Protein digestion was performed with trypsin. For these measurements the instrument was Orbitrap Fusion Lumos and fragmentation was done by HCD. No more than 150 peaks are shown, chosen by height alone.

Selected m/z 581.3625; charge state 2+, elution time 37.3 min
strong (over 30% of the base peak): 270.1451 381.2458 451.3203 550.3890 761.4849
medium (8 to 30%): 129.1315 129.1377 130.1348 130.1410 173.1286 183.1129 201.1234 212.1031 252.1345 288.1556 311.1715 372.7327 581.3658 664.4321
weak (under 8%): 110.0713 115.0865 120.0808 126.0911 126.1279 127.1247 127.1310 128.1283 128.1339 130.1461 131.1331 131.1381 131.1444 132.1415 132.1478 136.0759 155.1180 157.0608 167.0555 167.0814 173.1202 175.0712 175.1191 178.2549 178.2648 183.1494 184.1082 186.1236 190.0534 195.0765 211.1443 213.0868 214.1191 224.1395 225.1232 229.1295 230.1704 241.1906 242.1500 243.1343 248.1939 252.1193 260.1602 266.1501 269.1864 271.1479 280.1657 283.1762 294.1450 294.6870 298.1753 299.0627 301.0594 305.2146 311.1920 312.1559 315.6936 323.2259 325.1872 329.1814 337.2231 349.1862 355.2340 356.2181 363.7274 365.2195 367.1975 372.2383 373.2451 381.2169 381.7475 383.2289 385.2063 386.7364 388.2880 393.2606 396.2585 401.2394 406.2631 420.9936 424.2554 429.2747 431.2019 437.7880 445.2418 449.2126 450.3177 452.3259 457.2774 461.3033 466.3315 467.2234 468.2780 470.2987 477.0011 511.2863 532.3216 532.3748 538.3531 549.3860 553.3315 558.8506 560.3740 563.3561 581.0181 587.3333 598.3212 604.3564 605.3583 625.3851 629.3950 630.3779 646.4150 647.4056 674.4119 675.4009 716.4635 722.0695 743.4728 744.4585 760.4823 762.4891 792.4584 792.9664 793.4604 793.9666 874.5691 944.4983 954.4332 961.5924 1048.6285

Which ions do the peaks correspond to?
- 451.3203: y1 +K[TMTpro]
- 550.3890: y2 +V
- 664.4321: y3 +N
- 761.4849: y4 +P
- 381.2458: y4²⁺
- 874.5691: y5 +L
- 437.7880: y5²⁺
- 961.5924: y6 +S
- 1048.6285: y7 +S
- 201.1234: b2 +IS
- 288.1556: b3 +S
- 401.2394: b4 +L
- 532.3748: y2-H2O
- 647.4056: y3-NH3
- 743.4728: y4-H2O
- 744.4585: y4-NH3
- 372.7327: y4-NH3²⁺
- 429.2747: y5-NH3²⁺
- 183.1129: b2-H2O
- 270.1451: b3-H2O
- 383.2289: b4-H2O
- 173.1286: a2
- 260.1602: a3
- 373.2451: a4
- 581.3658: p²⁺
- 157.0608: internal SS-H2O
- 175.0712: internal SS
- 183.1494: internal LP-CO
- 184.1082: internal PN-CO
- 186.1236: internal NV-CO
- 211.1443: internal LP
- 212.1031: internal PN
- 214.1191: internal NV
- 280.1657: internal SLP-H2O
- 298.1753: internal SLP
- 311.1715: internal PNV
- 325.1872: internal LPN
- 385.2063: internal SSLP
- 424.2554: internal LPNV
- 305.2146: tag ion
- 126.1279: reporter
- 127.1247: reporter
- 127.1310: reporter
- 128.1283: reporter
- 128.1339: reporter
- 129.1315: reporter
- 129.1377: reporter
- 130.1348: reporter
- 130.1410: reporter
- 130.1461: reporter
- 131.1331: reporter
- 131.1381: reporter
- 131.1444: reporter
- 132.1415: reporter
- 132.1478: reporter
- 271.1479: b3-H2O M+1
- 381.7475: y4²⁺ M+1
- 452.3259: y1 M+1
- 762.4891: y4 M+1

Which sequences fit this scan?
ISSLPNVK[TMTpro]
Confidence in the match: 0.99

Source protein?
Glutathione S-transferase A1 (Gsta1, P13745), residues 188 to 195 (not unique: other genes encoding it, 3).

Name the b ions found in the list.
b2, b3 and b4.